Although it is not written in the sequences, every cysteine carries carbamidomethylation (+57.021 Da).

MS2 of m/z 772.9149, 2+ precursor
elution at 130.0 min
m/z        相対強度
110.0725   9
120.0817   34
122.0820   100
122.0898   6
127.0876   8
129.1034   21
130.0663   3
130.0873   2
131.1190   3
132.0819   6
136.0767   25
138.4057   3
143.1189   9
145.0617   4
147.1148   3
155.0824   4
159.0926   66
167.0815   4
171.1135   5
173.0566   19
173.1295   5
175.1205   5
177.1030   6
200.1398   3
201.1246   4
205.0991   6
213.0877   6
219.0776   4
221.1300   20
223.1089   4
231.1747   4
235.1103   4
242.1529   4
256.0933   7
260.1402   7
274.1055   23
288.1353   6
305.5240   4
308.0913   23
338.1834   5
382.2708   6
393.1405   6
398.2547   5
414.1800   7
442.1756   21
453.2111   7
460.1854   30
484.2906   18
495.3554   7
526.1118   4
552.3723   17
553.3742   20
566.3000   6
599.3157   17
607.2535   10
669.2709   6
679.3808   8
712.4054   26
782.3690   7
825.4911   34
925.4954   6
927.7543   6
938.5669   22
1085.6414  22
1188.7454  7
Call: (+43.01)-ETWFLLLDSHLK [probable]
Mods: carbamylation on the N-terminus; Elemental formula: C73H109N17O20; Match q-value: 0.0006; Protein match: Secreted protein, putative (8033134, B7PY91); Protein positions: 60-71; Protein's organism: Ixodes scapularis; Stretches of unproven order: S9-L11
Peaks accounted for:
H immonium: 110.0725
F immonium: 120.0817
y1-H2O: 129.1034
y1-NH3: 130.0873
a1: 145.0617
y1: 147.1148
W immonium: 159.0926
b1: 173.0566
b2-H2O: 256.0933
int(TW-CO): 260.1402
b2: 274.1055
int(TW): 288.1353
int(SHL): 338.1834
b3-H2O: 442.1756
int(LDSH): 453.2111
b3: 460.1854
y4: 484.2906
y5: 599.3157
b4: 607.2535
y6: 712.4054
y7: 825.4911
y8: 938.5669
y9: 1085.6414

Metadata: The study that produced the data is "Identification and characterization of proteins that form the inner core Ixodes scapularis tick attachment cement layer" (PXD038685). The study covers Ixodes scapularis and Oryctolagus cuniculus. Laser-captured cement from skin cryosections extracted in urea buffer, reduced (TCEP), alkylated (iodoacetamide), trypsin-digested in solution; nanoflow reversed-phase C18 LC-MS/MS on Easy NanoLC II with Q Exactive, searched against tick and rabbit proteins. Conditions of this sample: extract: urea protein extract, trypsin digest. The enzyme used for digestion was trypsin. Recorded on Q Exactive HF.